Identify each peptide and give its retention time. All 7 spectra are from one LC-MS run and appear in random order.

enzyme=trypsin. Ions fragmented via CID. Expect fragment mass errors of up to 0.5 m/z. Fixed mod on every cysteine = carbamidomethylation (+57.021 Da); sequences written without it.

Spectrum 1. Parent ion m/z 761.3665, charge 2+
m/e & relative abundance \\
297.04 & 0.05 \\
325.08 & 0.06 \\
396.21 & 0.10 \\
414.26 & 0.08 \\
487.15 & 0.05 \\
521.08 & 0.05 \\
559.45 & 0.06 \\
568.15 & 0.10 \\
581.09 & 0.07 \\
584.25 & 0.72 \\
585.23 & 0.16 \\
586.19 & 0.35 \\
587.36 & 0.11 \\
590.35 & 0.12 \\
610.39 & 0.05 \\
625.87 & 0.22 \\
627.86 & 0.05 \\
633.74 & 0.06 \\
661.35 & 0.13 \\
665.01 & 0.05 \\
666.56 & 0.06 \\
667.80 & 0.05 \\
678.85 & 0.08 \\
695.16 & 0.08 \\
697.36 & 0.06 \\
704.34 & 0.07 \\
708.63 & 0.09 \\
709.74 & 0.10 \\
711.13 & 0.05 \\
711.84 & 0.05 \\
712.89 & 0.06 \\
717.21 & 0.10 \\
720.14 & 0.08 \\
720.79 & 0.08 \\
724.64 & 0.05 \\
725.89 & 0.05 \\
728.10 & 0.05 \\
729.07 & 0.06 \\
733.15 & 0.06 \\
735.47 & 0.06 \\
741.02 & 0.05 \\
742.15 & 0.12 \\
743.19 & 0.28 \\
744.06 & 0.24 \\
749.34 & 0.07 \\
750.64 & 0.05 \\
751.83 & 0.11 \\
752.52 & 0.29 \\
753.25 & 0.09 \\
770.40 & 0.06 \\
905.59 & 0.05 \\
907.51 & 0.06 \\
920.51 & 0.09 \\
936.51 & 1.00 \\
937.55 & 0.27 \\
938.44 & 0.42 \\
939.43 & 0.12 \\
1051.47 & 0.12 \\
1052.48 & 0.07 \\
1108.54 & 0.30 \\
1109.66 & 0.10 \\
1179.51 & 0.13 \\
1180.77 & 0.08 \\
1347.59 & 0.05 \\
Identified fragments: b4-H2O at 325.08; b5-H2O at 396.21; b5 at 414.26; y5 at 487.15; b7-H2O at 568.15; y6 at 584.25; y6 13C at 585.23; b7 at 586.19; b7 13C at 587.36; y13++ at 590.35; y14++ at 625.87; y15++ at 661.35; b9 at 770.40; y10 at 936.51; y10 13C at 937.55; b11 at 938.44; b11 13C at 939.43; y11 at 1051.47; y11 13C at 1052.48; y12 at 1108.54; y12 13C at 1109.66; y13 at 1179.51; b16 at 1347.59
What it could be:
  EAAAAGDPSPAPPSGAR (confidence 99%)
Elution time: 25.6 minutes

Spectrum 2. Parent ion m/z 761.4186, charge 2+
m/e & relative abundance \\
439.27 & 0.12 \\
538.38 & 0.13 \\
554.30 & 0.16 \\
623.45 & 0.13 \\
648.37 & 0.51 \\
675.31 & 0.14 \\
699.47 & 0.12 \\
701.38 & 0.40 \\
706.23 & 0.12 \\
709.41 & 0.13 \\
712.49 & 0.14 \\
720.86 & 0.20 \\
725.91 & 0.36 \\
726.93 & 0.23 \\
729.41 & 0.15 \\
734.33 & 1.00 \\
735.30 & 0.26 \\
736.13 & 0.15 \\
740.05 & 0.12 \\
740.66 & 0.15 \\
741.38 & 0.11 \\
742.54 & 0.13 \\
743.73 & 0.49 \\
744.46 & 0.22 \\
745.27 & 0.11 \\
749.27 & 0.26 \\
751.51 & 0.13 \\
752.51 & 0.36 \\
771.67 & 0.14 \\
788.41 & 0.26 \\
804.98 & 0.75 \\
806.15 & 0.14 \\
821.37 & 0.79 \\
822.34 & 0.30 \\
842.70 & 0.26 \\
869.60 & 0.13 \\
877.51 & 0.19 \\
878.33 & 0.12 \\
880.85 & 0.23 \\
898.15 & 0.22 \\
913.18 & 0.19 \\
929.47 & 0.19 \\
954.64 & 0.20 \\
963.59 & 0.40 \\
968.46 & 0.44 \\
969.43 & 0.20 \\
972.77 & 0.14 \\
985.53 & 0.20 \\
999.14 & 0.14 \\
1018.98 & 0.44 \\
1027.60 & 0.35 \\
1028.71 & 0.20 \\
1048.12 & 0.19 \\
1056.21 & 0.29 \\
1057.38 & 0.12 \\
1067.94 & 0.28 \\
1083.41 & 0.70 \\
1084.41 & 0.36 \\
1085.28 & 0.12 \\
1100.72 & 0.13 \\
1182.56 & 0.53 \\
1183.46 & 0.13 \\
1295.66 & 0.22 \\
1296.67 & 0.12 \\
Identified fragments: b4 at 439.27; b5 at 554.30; y11++ at 648.37; b6 at 701.38; y6 at 734.33; y6 13C at 735.30; precursor-H2O++ at 752.51; b7 at 788.41; y7 at 821.37; y7 13C at 822.34; y8 at 968.46; y8 13C at 969.43; y9 at 1083.41; y9 13C at 1084.41; y10 at 1182.56; y10 13C at 1183.46; y11 at 1295.66; y11 13C at 1296.67
What it could be:
  LIIVDFSPVTDFR (confidence 99%)
Elution time: 79.4 minutes

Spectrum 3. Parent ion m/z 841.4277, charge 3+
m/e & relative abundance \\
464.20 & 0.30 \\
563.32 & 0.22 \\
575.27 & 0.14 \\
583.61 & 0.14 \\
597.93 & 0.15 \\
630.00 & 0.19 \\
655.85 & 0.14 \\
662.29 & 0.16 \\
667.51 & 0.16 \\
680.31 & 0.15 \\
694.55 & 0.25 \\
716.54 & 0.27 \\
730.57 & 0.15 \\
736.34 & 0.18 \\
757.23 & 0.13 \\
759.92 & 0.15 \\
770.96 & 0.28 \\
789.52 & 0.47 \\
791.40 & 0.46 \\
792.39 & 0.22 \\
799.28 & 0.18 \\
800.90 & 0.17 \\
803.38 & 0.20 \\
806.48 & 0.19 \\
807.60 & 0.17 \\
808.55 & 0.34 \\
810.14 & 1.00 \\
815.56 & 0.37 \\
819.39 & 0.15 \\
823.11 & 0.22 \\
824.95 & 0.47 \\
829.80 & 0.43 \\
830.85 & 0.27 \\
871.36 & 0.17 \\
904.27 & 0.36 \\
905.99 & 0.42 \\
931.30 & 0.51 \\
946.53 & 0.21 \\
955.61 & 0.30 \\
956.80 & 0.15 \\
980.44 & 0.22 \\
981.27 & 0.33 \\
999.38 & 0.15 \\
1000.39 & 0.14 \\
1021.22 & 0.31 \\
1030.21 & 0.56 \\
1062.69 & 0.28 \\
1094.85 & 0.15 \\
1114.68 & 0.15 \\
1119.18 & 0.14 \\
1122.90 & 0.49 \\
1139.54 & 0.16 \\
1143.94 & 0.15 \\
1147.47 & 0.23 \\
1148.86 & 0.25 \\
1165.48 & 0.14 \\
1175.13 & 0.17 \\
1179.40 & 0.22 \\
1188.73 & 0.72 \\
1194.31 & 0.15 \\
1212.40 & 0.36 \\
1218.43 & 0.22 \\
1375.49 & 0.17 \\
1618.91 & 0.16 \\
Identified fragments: y4 at 464.20; y5 at 563.32; b12-H2O++ at 597.93; y11++ at 655.85; y6 at 662.29; b14-H2O++ at 736.34; y7 at 791.40; y7 13C at 792.39; b15-H2O++ at 800.90; b15++ at 810.14; y8 at 904.27; y16++ at 905.99; b17++ at 931.30; y17-H2O++ at 946.53; y17++ at 955.61; b18++ or b10-H2O at 980.44; b19-H2O++ at 1021.22; b19++ at 1030.21; y19++ at 1062.69; b20++ at 1094.85; y20++ at 1119.18; b21++ at 1122.90; y10 at 1147.47; b22++ at 1188.73; b12 at 1212.40; b13 at 1375.49; b15 at 1618.91
What it could be:
  EGVITIVDGNTLYNELEVVEGMK (confidence 99%)
Elution time: 92.9 minutes

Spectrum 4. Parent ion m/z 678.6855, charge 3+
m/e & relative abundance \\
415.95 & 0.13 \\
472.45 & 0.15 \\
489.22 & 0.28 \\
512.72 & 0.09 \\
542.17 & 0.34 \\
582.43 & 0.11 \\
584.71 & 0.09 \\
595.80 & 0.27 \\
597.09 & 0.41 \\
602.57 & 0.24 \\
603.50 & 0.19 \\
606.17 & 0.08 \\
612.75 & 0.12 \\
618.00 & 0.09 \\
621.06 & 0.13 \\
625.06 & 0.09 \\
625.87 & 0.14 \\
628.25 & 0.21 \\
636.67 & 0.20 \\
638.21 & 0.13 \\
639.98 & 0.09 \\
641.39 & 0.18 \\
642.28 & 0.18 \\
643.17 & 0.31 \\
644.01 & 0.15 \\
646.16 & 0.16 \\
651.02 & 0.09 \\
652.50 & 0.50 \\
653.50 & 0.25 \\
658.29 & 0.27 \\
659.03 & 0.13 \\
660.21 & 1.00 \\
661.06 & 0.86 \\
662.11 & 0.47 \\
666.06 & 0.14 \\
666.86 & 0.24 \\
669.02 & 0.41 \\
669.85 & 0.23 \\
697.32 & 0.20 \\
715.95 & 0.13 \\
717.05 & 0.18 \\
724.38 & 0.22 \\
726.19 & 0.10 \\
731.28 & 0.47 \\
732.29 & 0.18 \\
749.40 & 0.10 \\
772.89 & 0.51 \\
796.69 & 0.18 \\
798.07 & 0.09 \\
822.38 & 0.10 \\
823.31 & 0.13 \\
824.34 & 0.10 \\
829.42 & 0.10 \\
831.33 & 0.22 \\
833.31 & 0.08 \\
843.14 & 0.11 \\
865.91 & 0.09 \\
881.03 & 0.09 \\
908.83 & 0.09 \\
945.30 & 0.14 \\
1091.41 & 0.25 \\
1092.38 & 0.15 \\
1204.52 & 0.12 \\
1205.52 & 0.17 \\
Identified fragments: y8++ at 472.45; y4 at 489.22; b11++ at 652.50; y6 at 731.28; y14++ at 823.31; b7 at 831.33; b9 at 1091.41; b9 13C at 1092.38; b10 at 1204.52
What it could be:
  IQFVDEVMELVELDNLK (confidence 99%)
Elution time: 101.3 minutes

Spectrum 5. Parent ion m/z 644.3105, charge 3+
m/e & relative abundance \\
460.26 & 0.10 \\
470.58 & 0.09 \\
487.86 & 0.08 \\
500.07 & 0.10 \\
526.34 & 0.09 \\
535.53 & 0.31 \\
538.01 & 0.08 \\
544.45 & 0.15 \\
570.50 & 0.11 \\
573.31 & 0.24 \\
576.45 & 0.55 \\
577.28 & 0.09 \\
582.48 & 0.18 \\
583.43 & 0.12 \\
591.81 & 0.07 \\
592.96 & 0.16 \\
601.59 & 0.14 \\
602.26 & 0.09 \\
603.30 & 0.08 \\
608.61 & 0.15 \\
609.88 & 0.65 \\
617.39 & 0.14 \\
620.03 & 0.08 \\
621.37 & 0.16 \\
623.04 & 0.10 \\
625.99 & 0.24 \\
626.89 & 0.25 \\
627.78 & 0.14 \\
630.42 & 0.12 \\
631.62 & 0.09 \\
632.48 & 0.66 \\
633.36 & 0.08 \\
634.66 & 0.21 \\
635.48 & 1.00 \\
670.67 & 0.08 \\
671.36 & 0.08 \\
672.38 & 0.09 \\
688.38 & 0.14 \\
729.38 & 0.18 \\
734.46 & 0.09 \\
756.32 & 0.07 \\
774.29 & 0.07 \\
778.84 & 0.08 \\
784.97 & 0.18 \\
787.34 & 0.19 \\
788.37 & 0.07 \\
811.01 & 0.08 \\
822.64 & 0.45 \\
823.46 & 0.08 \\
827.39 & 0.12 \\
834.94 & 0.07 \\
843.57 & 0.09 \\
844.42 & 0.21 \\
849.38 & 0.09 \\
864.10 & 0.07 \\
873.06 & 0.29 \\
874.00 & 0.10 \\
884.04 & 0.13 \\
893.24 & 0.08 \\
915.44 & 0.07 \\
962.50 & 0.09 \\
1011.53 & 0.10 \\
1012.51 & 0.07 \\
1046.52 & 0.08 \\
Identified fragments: b9++ at 544.45; y5 at 573.31; b11++ at 630.42; y6 at 672.38; y7 at 729.38; y14++ at 822.64; b15++ at 843.57; y8 at 844.42; y15++ at 873.06
What it could be:
  ADTPWHYSEDGVDLVVK (confidence 99%)
Elution time: 60.3 minutes

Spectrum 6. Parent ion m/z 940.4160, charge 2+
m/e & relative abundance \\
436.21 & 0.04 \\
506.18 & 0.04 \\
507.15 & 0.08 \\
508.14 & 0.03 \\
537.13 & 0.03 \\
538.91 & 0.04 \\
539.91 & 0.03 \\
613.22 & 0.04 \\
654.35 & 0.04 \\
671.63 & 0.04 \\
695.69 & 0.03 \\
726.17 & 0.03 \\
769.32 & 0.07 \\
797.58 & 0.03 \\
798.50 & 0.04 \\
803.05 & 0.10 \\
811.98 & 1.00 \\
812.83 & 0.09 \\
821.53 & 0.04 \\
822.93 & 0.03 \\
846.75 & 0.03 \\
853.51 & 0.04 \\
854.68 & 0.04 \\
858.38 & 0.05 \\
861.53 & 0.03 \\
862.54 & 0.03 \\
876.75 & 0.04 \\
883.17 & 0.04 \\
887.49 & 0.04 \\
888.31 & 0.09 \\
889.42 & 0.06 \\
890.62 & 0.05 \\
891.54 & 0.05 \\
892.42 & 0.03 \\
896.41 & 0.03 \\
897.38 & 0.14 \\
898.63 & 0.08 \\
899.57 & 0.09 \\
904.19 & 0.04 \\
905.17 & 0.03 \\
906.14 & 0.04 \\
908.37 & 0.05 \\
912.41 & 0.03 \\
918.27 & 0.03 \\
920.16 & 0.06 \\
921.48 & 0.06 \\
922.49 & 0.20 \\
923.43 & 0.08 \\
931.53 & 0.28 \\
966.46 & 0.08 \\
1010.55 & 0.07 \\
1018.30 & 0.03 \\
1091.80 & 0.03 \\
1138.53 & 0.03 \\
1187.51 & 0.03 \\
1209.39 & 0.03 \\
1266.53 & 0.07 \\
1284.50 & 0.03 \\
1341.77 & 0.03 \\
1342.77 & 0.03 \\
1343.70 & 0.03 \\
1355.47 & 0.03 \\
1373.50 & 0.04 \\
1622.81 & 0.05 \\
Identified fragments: y3 at 436.21; y4 at 507.15; y4 13C at 508.14; y5 at 654.35; y6 at 769.32; y14-H2O++ at 803.05; y14++ at 811.98; y7 at 897.38; precursor-H2O++ at 931.53; b9-NH3 at 966.46; y8 at 1010.55; y9 at 1138.53; b11-NH3 at 1209.39; y10 at 1266.53; b12-H2O at 1355.47; b12 at 1373.50; y14 at 1622.81
What it could be:
  QEPGSDQQIQDFACTR (confidence 99%)
Elution time: 45.3 minutes

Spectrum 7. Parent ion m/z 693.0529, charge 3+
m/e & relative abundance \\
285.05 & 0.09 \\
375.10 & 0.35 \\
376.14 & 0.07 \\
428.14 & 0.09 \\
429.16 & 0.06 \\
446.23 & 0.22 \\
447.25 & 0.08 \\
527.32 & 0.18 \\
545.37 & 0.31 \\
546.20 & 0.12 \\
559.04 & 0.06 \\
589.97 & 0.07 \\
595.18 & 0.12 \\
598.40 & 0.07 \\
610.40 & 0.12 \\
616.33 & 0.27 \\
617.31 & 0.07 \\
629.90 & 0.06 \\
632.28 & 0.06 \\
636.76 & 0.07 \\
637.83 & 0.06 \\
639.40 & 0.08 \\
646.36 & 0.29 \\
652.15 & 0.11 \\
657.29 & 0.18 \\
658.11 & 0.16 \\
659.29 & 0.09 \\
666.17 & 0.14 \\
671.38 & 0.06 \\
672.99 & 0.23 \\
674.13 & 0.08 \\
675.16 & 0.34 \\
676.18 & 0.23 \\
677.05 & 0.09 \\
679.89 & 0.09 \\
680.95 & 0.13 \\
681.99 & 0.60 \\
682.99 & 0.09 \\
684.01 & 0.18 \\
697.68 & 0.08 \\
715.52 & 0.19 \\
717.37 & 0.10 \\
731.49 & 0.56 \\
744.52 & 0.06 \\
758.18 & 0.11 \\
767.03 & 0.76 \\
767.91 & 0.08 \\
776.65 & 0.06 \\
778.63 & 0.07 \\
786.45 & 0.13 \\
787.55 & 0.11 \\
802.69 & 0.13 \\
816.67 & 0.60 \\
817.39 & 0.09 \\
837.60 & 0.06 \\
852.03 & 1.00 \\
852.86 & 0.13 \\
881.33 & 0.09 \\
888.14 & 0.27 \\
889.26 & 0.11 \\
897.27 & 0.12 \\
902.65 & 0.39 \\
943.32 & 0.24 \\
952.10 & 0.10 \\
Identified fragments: b2 at 285.05; y3 at 375.10; y3 13C at 376.14; y4 at 446.23; y4 13C at 447.25; y5-H2O at 527.32; y5 at 545.37; y5 13C at 546.20; b11++ at 589.97; y6-H2O at 598.40; b5 at 610.40; y6 at 616.33; y6 13C at 617.31; b12++ at 646.36; b13-H2O++ at 672.99; b13++ at 681.99; y7 at 715.52; b14++ at 731.49; b15++ at 767.03; y8 at 786.45; b16++ at 816.67; b17++ at 852.03; y18++ at 897.27; b18++ at 902.65; b19++ at 952.10
What it could be:
  FHPLDPLSAAEIAVAVATVR (confidence 99%)
Elution time: 88.8 minutes